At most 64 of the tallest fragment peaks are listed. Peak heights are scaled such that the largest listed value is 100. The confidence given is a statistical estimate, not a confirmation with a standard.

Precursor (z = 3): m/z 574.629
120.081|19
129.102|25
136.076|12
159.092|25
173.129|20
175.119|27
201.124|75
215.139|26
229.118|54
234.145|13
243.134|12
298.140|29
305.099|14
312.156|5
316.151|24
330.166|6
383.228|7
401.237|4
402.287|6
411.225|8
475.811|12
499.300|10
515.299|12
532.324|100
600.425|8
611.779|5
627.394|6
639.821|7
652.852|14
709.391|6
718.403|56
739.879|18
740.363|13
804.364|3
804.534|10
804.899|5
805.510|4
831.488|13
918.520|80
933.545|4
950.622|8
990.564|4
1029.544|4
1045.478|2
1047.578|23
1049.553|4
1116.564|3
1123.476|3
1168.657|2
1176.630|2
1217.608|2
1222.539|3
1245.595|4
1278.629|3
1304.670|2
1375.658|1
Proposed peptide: (ac)-MMLGAEGGEGFVVKVR
How sure: 0.99
Molecular formula: C75H124N20O22S2 | Monoisotopic mass: 1720.8640 Da | Matched intensity: 16% | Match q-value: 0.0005 | Source protein: Heterogeneous nuclear ribonucleoprotein H (Hnrnph1, O35737) | Protein positions: 1-16 | Organism: Mus musculus | Precursor neutral mass: 1720.865 Da | Order taken from the database: M1-M2, G4-A5, E9-F11, K14-V15
Fragment ions:
120.081 imm F
175.119 y1
305.099 b2
402.287 y3
515.299 y10-H2O^2+
600.425 y5
652.852 y13^2+
709.391 y14^2+
933.545 y8
990.564 y9
1047.578 y10
1176.630 y11
Probable co-eluting peptide: VESLWPIFR, 2+, precursor 573.82. Ions: b2 229.118, b3 316.151, y4 532.324, y5 718.403, y6 831.488, y7 918.520

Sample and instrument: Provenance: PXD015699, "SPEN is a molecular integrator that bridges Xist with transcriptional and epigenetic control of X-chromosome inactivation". Organism: Mus musculus. Sample conditions: material: nuclear extract; extract: GFP-trap immunoprecipitate. The proteins underwent trypsin digestion. Mass spectrometer: Q Exactive HF-X. Fragmentation method: HCD.